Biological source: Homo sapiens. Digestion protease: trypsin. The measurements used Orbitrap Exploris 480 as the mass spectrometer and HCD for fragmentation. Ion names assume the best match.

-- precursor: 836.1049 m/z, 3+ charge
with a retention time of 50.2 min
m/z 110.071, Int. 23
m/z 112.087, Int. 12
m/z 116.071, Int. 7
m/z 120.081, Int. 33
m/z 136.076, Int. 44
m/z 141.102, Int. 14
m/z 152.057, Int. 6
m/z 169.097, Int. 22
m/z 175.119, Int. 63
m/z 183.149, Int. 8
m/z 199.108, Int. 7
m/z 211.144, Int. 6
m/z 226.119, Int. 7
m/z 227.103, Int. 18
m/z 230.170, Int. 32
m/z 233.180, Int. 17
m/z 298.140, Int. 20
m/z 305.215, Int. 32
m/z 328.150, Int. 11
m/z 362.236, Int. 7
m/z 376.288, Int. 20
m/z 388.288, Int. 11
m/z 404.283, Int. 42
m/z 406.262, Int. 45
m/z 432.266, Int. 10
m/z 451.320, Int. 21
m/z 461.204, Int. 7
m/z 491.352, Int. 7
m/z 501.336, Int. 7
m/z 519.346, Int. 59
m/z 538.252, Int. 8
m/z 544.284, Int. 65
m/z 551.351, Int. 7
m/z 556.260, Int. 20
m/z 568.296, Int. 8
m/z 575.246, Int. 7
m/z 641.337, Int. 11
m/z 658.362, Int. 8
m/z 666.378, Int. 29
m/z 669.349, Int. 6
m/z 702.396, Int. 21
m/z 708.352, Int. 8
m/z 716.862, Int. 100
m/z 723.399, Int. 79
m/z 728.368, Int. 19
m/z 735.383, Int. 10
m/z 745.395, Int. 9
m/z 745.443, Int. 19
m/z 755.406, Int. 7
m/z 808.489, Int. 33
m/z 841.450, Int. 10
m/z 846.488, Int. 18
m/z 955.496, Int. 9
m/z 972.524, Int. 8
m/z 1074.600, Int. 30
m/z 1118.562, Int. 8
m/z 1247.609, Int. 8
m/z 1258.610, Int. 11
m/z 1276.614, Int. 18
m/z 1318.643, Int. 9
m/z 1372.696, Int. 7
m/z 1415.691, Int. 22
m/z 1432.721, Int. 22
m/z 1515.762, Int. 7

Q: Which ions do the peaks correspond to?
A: immonium R-NH3 = 112.087, immonium Y = 136.076, int(PA-CO) = 141.102, int(PA) = 169.097, y1 = 175.119, int(LP-CO) = 183.149, int(PE-CO) = 199.108, int(LP) = 211.144, int(PE) = 227.103, int(PAE) = 298.140, intact tag = 305.215, int(PET) = 328.150, b1 = 406.262, y3 = 432.266, int(PAEY) = 461.204, a2 = 491.352, b2-H2O = 501.336, b2 = 519.346, y4-NH3 = 544.284, int(PETLD) = 556.260, y9++ = 568.296, int(PAEYN) = 575.246, y5-NH3 = 641.337, y5 = 658.362, y12-NH3++ = 708.352, y12++ = 716.862, y6-NH3 = 728.368, y6 = 745.395, b4 = 745.443, y7-NH3 = 841.450, b5 = 846.488, y8-NH3 = 955.496, y8 = 972.524, b7 = 1074.600, y9-NH3 = 1118.562, y10-NH3 = 1247.609, y11-NH3 = 1318.643, y12-NH3 = 1415.691, y12 = 1432.721

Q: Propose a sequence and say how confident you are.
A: (+304.21)-TLPETLDPAEYNISPETRR, 0.99

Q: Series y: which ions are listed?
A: y1, y3, y5, y6, y8, y9 and y12.

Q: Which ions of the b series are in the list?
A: b1, b2, b4, b5 and b7.

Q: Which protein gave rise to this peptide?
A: NADH dehydrogenase [ubiquinone] 1 beta subcomplex subunit 4 (NDUFB4, O95168), residues 13 to 31.